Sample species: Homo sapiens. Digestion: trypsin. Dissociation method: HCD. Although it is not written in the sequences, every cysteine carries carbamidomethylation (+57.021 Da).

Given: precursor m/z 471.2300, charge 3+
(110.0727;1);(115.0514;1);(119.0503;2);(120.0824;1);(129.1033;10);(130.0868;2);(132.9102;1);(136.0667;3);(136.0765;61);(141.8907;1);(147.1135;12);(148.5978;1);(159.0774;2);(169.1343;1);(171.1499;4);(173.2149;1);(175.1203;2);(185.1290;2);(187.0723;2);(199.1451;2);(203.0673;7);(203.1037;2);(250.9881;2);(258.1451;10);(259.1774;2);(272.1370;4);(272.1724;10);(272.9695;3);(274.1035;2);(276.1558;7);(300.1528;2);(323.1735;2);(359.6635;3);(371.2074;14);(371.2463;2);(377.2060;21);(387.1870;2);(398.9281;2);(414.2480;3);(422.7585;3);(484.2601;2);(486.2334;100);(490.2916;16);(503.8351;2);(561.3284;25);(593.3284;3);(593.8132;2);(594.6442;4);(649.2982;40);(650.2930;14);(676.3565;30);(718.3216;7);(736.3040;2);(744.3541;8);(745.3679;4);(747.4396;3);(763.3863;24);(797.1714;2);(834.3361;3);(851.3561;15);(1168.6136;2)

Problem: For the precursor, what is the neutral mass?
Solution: 1410.668 Da, i.e. (m/z − 1.00728) × 3.

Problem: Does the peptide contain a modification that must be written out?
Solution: No modifications to list.

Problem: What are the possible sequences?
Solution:
1. RDVDYSDALTEK: almost certain

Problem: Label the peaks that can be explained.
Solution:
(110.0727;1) [none];(115.0514;1) [none];(119.0503;2) [none];(120.0824;1) [none];(129.1033;10) [y1-H2O];(130.0868;2) [y1-NH3];(132.9102;1) [none];(136.0667;3) [none];(136.0765;61) [imm(Y)];(141.8907;1) [none];(147.1135;12) [y1];(148.5978;1) [none];(159.0774;2) [int. DA-CO];(169.1343;1) [none];(171.1499;4) [none];(173.2149;1) [none];(175.1203;2) [none];(185.1290;2) [int. AL];(187.0723;2) [int. DA];(199.1451;2) [none];(203.0673;7) [int. SD];(203.1037;2) [none];(250.9881;2) [none];(258.1451;10) [y2-H2O];(259.1774;2) [none];(272.1370;4) [b2];(272.1724;10) [none];(272.9695;3) [none];(274.1035;2) [int. SDA];(276.1558;7) [y2];(300.1528;2) [none];(323.1735;2) [none];(359.6635;3) [b6-H2O(2+)];(371.2074;14) [b3];(371.2463;2) [none];(377.2060;21) [y3];(387.1870;2) [int. SDAL];(398.9281;2) [none];(414.2480;3) [none];(422.7585;3) [none];(484.2601;2) [none];(486.2334;100) [b4];(490.2916;16) [y4];(503.8351;2) [none];(561.3284;25) [y5];(593.3284;3) [none];(593.8132;2) [none];(594.6442;4) [none];(649.2982;40) [b5];(650.2930;14) [none];(676.3565;30) [y6];(718.3216;7) [b6-H2O];(736.3040;2) [none];(744.3541;8) [none];(745.3679;4) [none];(747.4396;3) [none];(763.3863;24) [y7];(797.1714;2) [none];(834.3361;3) [b7-NH3];(851.3561;15) [b7];(1168.6136;2) [none]